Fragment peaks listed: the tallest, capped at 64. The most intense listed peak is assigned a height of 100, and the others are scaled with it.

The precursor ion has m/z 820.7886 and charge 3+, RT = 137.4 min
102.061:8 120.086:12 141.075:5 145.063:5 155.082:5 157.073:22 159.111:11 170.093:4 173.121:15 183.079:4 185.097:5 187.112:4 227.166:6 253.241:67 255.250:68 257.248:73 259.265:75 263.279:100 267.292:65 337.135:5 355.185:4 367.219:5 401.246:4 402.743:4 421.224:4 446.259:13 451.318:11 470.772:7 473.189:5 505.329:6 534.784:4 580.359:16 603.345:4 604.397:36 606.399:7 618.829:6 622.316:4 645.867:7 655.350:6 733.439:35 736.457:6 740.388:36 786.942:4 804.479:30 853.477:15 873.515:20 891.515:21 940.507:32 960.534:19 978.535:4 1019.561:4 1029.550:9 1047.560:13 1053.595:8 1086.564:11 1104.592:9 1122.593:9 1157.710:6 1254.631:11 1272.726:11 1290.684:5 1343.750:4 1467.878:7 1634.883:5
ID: [TMTpro]-SLVEASSSGVSVLSLC[Carbamidomethyl]EK[TMTpro]
ID confidence: 0.99
PTMs: a TMTpro tag on the N-terminus, carbamidomethylation on C16 and a TMTpro tag on K18 | Explained intensity: 29% | Backbone bonds with an ion: 13 of 17 | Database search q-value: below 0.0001 | Protein match: Proliferation-associated protein 2G4 (Pa2g4, G3HRK0) | Protein positions: 34-51 | Organism: Cricetulus griseus | Measured neutral mass: 2459.344 Da | Order not shown by the fragments: S1-L2, S8-G9, V10-V12
Fragment matches:
* 451.32 = y1
* 580.36 = y2
* 740.39 = y3
* 853.48 = y4
* 940.51 = y5
* 1053.60 = y6
* 505.33 = b2
* 604.40 = b3
* 733.44 = b4
* 804.48 = b5
* 891.52 = b6
* 978.54 = b7
* 1122.59 = b9
* 960.53 = b7-H2O
* 1047.56 = b8-H2O
* 1104.59 = b9-H2O
* 1290.68 = b11-H2O

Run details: Sampled organism(s): Cricetulus griseus. The protease here was trypsin. The data come from timsTOF Pro.